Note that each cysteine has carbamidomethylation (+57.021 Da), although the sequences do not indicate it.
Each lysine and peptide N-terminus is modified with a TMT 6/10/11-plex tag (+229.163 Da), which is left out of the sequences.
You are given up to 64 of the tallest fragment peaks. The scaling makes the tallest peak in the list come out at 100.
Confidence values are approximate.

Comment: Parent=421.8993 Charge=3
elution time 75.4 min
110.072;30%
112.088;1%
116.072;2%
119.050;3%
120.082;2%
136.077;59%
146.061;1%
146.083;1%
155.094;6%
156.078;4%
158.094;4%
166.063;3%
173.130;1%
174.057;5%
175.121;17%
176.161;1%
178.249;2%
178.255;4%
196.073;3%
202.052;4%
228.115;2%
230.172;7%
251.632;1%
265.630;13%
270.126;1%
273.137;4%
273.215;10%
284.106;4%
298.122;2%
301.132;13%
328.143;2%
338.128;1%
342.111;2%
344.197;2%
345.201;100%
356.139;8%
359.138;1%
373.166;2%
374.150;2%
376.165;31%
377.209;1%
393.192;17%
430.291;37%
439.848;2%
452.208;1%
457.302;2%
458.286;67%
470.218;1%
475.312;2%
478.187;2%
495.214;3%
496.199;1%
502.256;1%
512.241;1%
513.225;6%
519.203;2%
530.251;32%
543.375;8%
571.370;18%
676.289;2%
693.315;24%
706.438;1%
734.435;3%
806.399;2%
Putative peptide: DLIYHW[Dioxidation]R
Estimated confidence: 90%
Modified residues: dioxidation on W6
Calculated mass: 1262.6611 Da
Mass error: +11.9 ppm
Explained intensity: 85%
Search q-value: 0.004
Organism: Desulfitobacterium hafniense
Identified fragments:
  110.072 H immonium
  112.088 R-NH3 immonium
  136.077 Y immonium
  158.094 y1-NH3
  175.121 y1
  230.172 whole tag
  265.630 y3^2
  273.137 YH-CO internal
  301.132 YH internal
  328.143 HW[Dioxidation]-CO internal
  345.201 b1
  356.139 HW[Dioxidation] internal
  376.165 y2-NH3
  393.192 y2
  430.291 a2
  458.286 b2
  512.241 y3-H2O
  513.225 y3-NH3
  519.203 YHW[Dioxidation] internal
  530.251 y3
  543.375 a3
  571.370 b3
  676.289 y4-NH3
  693.315 y4
  706.438 a4
  734.435 b4
  806.399 y5

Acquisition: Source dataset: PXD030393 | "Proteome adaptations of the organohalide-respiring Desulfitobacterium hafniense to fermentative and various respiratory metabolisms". Sample species: Desulfitobacterium hafniense DCB-2. Recorded for this sample: strain: DCB-2; material: cells; extract: OFF-Gel peptide fraction; fraction: 10. The protease here was trypsin. Spectra from Orbitrap Fusion Lumos, fragmentation method HCD.